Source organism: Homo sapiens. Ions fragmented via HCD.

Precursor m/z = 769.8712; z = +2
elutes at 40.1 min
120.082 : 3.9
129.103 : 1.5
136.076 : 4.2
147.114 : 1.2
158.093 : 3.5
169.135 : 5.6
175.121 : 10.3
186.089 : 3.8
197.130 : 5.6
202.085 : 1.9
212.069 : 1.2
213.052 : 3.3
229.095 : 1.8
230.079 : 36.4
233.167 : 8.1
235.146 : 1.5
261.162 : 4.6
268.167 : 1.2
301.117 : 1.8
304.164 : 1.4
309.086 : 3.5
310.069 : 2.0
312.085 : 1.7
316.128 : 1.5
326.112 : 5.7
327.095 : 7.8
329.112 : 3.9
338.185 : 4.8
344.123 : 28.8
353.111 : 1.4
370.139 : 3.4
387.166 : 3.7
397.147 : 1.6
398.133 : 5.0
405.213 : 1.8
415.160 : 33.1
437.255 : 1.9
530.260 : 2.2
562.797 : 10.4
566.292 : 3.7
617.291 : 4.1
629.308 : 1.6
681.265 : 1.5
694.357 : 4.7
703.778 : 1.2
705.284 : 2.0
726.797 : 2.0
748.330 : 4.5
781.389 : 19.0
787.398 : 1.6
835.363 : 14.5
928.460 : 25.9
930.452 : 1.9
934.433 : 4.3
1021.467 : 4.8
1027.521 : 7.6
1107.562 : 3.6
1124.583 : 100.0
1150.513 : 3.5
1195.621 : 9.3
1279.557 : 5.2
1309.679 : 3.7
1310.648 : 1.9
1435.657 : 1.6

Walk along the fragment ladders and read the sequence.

The neutral mass is 1537.728 Da for the 2+ precursor at m/z 769.8712.

For the y series, read from the C-terminus and start from water plus a proton (19.018):
y1 175.121: +156.103 = R
y2 338.185: +163.064 = Y
y3 437.255: +99.070 = V
y4 566.292: +129.037 = E
y5 694.357: +128.065 = Q
y6 781.389: +87.032 = S
y7 928.460: +147.071 = F
y8 1027.521: +99.061 = V
y9 1124.583: +97.062 = P
y10 1195.621: +71.038 = A
Subtracting the last y ion from MH+: 343.11 = a gap that this step does not resolve

Reading from the N-terminal end, the b series starts at a proton (1.007):
b2 230.079: +229.072 = maybe D + N; order not shown
b3 344.123: +114.044 = N
b4 415.160: +71.037 = A

From these steps alone: [229.072 Da]NAPVFSQEVYR.

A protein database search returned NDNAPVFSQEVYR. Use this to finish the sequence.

ND accounts for the 229.072 gap (calc. 229.070).
Peptide mass: 1537.716 Da (calculated).

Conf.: 99%
Assigned peaks:
120.082 F immonium
136.076 Y immonium
158.093 y1-NH3+
169.135 int(PV-CO)
175.121 y1+
186.089 int(NA)
197.130 int(PV)
202.085 a2+
212.069 b2-H2O+
213.052 b2-NH3+
230.079 b2+
268.167 int(APV)
301.117 int(DNA)
316.128 a3+
326.112 b3-H2O+
327.095 b3-NH3+
338.185 y2+
344.123 b3+
387.166 a4+
397.147 b4-H2O+
398.133 b4-NH3+
415.160 b4+
437.255 y3+
562.797 y9++
566.292 y4+
694.357 y5+
781.389 y6+
928.460 y7+
1027.521 y8+
1107.562 y9-NH3+
1124.583 y9+
1195.621 y10+